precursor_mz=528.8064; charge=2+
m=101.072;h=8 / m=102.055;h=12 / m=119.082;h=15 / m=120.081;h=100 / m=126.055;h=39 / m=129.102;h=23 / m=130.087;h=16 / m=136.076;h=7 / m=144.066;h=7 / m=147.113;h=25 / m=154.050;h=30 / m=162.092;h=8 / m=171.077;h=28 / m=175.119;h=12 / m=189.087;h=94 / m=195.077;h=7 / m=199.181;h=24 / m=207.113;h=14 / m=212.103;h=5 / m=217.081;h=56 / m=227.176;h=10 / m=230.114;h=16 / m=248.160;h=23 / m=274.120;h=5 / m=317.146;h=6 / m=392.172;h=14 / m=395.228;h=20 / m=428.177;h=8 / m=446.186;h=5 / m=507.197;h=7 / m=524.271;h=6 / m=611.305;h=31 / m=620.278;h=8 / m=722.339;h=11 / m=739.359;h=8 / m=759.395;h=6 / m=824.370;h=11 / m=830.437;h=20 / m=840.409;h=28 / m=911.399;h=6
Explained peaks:
y1: 175.119
y6: 759.395
y7: 830.437
b2: 227.176
b4-NH3: 395.228
a2: 199.181
imm(E): 102.055
Putative IDs:
1. LLANVELER	0.90
Molecular formula: C46H81N13O15
Theoretical neutral mass: 1055.5975 Da
Mass error: +0.7 ppm
Matched intensity: 13%
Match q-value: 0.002
Taxon: Cupriavidus necator
Neutral mass: 1055.598 Da
Order not shown by the fragments: N4-E8

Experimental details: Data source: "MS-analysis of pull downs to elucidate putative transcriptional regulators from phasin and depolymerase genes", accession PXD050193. Organism: Cupriavidus necator H16. Recorded for this sample: strain: Re2058/pCB113 (derived from H16); material: promoter pull-down eluate from crude protein extract; medium: mineral salts medium with canola oil and urea; treatment: promoter DNA pull-down. Proteolysis: trypsin. Measurements were performed with Q Exactive HF as the instrument. These are deconvoluted peaks, so an ion of higher charge, the precursor included, can appear at its 1+ m/z.